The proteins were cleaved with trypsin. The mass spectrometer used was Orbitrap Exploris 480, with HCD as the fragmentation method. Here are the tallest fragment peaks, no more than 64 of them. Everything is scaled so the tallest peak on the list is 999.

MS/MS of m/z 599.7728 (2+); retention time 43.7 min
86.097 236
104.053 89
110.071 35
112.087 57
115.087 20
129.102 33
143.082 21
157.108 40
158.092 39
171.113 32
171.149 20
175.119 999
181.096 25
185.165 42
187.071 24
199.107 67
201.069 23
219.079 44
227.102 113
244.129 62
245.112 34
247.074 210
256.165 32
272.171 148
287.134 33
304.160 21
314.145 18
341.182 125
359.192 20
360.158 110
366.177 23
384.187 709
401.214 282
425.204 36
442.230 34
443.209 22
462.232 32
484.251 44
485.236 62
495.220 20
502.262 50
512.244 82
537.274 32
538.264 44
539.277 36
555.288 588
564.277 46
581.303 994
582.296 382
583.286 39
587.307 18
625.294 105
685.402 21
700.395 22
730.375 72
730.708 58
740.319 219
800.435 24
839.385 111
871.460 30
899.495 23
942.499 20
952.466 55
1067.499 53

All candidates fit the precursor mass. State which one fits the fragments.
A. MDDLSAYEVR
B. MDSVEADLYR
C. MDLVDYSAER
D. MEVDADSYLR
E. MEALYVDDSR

The peptide is MDLVDYSAER (C). Match counts for b and y ions: 4 for A, 4 for B, 10 for C, 4 for D and 2 for E.

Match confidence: confident
Peak assignments: imm(L/I) (86.097) | imm(M) (104.053) | imm(R-NH3) (112.087) | y(1)-H2O (157.108) | y(1)-NH3 (158.092) | y(1) (175.119) | a(2) (219.079) | b(2) (247.074) | y(2)-NH3 (287.134) | y(2) (304.160) | b(3) (360.158) | int(DLVD) (443.209) | y(4) (462.232) | y(5) (625.294) | y(6) (740.319) | y(7) (839.385) | y(8) (952.466) | y(9) (1067.499)